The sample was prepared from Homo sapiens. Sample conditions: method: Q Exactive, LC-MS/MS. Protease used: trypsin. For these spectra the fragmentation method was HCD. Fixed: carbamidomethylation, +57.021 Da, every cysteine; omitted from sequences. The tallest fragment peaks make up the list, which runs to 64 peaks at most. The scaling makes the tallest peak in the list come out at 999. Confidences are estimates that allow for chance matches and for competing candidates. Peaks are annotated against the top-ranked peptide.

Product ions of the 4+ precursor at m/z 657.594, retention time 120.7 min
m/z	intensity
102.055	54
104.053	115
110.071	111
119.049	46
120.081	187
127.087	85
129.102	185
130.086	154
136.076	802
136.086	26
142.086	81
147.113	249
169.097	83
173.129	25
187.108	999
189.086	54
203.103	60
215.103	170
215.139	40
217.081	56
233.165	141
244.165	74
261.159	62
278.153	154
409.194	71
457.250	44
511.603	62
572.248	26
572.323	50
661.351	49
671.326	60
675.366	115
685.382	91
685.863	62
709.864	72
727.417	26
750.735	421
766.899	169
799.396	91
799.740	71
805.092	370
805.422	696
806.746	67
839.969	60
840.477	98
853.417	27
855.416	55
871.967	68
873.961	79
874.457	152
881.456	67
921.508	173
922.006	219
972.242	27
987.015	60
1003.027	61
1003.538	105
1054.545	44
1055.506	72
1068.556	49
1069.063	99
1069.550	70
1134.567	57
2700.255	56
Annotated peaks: 147.113 y1 +K | 278.153 y2 +M | 409.194 y3 +M | 671.326 y5 +VY | 881.456 y7 +PI | 675.366 y17^3 | 750.735 y19^3 +PE | 805.092 y20^3 +Y | 215.103 b2 +DV | 873.961 b15^2 | 129.102 y1-H2O | 130.086 y1-NH3 | 1003.538 y17-H2O^2 | 1068.556 y18-NH3^2 | 187.108 a2 | 102.055 Imm-E | 104.053 Imm-M | 136.076 Imm-Y | 805.422 y20^3 iso1 | 874.457 b15^2 iso1 | 1069.063 y18-NH3^2 iso1
Possible sequences:
* DVYPEPPRRTPVQPNPIVYMMK (prob. 90%)
Modified residues: none
Molecular formula: C119H187N31O32S2
Theoretical neutral mass: 2626.3400 Da
Source protein: NADH dehydrogenase [ubiquinone] 1 beta subcomplex subunit 10 (NDUFB10, O96000)
Position in protein: 8-29
Taxon: Homo sapiens
Observed mass: 2626.347 Da
Stretches of unproven order: D1-V2, P4-E5, P6-N15, P16-I17, V18-Y19